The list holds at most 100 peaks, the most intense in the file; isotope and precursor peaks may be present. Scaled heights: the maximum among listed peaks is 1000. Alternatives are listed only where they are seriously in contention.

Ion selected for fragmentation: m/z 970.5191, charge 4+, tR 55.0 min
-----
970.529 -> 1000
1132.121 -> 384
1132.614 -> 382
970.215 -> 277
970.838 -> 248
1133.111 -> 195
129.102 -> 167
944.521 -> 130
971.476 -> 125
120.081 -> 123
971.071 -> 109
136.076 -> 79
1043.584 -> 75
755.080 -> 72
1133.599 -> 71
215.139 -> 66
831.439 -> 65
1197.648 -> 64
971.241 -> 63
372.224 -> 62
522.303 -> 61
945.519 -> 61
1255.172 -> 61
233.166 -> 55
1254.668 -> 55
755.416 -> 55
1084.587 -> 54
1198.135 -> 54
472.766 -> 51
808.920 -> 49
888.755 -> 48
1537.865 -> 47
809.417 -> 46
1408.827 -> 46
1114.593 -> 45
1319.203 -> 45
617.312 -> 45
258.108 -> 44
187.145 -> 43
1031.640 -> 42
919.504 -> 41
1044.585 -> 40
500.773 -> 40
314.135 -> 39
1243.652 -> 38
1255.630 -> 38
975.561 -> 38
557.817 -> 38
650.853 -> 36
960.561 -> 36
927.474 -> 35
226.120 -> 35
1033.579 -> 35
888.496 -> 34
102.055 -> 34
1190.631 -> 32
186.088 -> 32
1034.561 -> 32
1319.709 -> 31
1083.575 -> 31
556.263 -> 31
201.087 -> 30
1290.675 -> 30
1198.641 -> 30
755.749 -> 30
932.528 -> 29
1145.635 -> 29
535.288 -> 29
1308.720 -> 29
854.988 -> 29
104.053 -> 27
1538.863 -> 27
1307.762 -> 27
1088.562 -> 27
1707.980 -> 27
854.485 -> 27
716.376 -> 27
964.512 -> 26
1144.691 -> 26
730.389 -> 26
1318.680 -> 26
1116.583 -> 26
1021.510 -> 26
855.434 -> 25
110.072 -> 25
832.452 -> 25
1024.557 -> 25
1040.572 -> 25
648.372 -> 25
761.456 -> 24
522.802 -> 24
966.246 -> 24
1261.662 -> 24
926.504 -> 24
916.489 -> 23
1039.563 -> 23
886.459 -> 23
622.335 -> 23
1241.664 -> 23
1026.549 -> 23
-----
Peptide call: TLIKNGCTLVAEGANMPTDLEGIETYLAAKILYGPAK [almost certain, 99%]
Theoretical neutral mass: 3878.0209 Da | Share of listed intensity explained: 51% | Cleavages seen: 23 of 36 | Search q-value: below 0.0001 | Neutral mass: 3878.047 Da | Order not shown by the fragments: T1-L2, I3-C7, T18-D19, L20-E21, G22-I23, A28-K30, G34-K37
Matched peaks:
102.055: immonium E
104.053: immonium M
129.102: y1-18
136.076: immonium Y
186.088: internal AN
187.145: a2
201.087: internal AE
215.139: b2
226.120: internal GPA
258.108: internal AEG
314.135: internal PTD
372.224: y4
472.766: b9(2+)
522.303: b10(2+)
522.802: b10(2+) iso1
535.288: y5
556.263: internal PTDLE
557.817: b11(2+)
622.335: b12(2+)
648.372: y6
650.853: b13(2+)
730.389: b7
755.080: y21(3+)
755.416: y21(3+) iso1
755.749: y21(3+) iso2
761.456: y7
808.920: b16(2+)
809.417: b16(2+) iso1
831.439: b8
854.485: y16(2+)
854.988: y16(2+) iso1
926.504: b9-18
944.521: b9
945.519: b9 iso1
966.246: prec-17(4+)
975.561: y18(2+)
1024.557: y19-17(2+)
1026.549: b10-17
1031.640: y10
1043.584: b10
1044.585: b10 iso1
1083.575: y20(2+)
1132.121: y21(2+)
1132.614: y21(2+) iso1
1133.111: y21(2+) iso2
1144.691: y11
1197.648: y22(2+)
1243.652: b12
1254.668: y23(2+)
1255.172: y23(2+) iso1
1307.762: y12
1318.680: y25(2+)
1408.827: y13
1537.865: y14
1538.863: y14 iso1
1707.980: y16

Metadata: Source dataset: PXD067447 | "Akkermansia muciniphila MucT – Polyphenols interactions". The sample was prepared from Akkermansia muciniphila ATCC BAA-835. Recorded for this sample: strain: MucT (ATCC BAA-835); material: cells; medium: basal medium; treatment: vehicle control; time: 21 h. enzyme=trypsin. Spectra from Orbitrap Exploris 480, fragmentation method HCD.